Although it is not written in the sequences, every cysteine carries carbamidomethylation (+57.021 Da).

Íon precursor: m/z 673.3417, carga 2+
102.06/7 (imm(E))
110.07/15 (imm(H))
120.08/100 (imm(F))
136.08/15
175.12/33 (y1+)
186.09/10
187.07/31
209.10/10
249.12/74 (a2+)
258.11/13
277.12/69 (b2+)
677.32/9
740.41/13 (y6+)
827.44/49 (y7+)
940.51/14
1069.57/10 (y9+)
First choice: FEELSSHLVER
Est. probability: 99%
Could also be: none in contention
Mods: none
Calculated monoisotopic mass: 1344.6674 Da
Explained intensity: 78%
From protein: Chaperone protein DnaK (dnaK, P17820)
Protein positions: 275-285
Species: Bacillus subtilis
Residues whose order the peaks leave open: F1-E2, E3-L4, S6-E10

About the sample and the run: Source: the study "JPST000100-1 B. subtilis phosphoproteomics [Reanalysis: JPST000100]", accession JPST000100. This one is from Bacillus subtilis. Recorded for this sample: extract: phosphopeptide enrichment. The digesting enzyme was trypsin. Tandem mass spectra were obtained on TripleTOF 5600.